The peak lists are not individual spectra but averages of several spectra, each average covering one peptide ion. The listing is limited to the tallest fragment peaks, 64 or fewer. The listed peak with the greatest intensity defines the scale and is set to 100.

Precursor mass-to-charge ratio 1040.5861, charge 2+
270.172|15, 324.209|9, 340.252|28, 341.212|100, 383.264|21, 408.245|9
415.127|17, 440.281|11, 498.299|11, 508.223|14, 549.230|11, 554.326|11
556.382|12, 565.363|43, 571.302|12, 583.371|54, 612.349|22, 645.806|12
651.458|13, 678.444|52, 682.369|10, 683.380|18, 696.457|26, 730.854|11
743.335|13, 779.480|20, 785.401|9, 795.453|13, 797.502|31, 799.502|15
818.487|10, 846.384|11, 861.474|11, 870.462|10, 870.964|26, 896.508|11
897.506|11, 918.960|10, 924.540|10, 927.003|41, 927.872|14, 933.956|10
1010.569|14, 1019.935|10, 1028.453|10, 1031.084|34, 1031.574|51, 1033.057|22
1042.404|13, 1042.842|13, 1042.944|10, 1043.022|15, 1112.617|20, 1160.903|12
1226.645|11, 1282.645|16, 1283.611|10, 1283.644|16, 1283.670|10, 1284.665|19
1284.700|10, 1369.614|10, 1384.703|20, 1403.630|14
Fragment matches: 341.212 = y3; 440.281 = y4; 612.349 = y6; 683.380 = y7; 897.506 = y9; 1112.617 = y11; 1226.645 = y12; 1283.670 = y13; 1384.703 = y14; 870.964 = y18^2+; 340.252 = b3; 583.371 = b6; 696.457 = b7; 797.502 = b8; 1284.700 = b13; 918.960 = y19-NH3^2+; 565.363 = b6-H2O; 678.444 = b7-H2O; 779.480 = b8-H2O; 1031.574 = prec-H2O^2+; 383.264 = int(IIVG)
Peptide matches:
- LIIVGSITGNTNTLAGN[Deamidated]VPPK (prob. 55%)
- LIIVGSITGN[Deamidated]TNTLAGNVPPK (prob. 30%)
- LIIVGSITGNTN[Deamidated]TLAGNVPPK (prob. 15%)
Localization is not certain.

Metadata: The sample under study is from Zea mays. Peptides were fragmented with CID.